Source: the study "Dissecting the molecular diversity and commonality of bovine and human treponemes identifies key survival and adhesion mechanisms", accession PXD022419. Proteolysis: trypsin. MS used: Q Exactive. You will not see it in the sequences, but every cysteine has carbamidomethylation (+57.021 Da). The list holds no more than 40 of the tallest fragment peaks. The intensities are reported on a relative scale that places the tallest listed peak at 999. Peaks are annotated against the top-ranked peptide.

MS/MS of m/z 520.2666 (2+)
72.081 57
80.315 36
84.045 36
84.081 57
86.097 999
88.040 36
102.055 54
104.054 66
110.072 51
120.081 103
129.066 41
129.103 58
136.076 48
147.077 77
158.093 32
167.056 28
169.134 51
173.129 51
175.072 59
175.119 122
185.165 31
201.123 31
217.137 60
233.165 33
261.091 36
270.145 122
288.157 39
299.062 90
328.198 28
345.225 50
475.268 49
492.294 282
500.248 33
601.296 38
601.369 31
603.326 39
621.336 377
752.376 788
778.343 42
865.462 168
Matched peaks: 84.045 is imm(E-H2O) | 86.097 is imm(L/I) | 102.055 is imm(E) | 104.054 is imm(M) | 120.081 is imm(F) | 147.077 is a2 | 158.093 is y1-NH3 | 173.129 is internal SI-CO | 175.072 is b2 | 175.119 is y1 | 201.123 is internal SI | 261.091 is internal ME | 270.145 is b3-H2O | 288.157 is b3 | 328.198 is y3-NH3 | 345.225 is y3 | 475.268 is y4-NH3 | 492.294 is y4 | 603.326 is y5-H2O | 621.336 is y5 | 752.376 is y6 | 865.462 is y7
Suggested sequence: SSIMEFGLR
Probability correct: 99%
Modified residues: none | Chemical formula: C45H74N12O14S | Theoretical neutral mass: 1038.5168 Da | Share of listed intensity explained: 81% | Bond coverage: 6 of 8 | Observed mass: 1038.519 Da | Residues the ladder does not order: G7-L8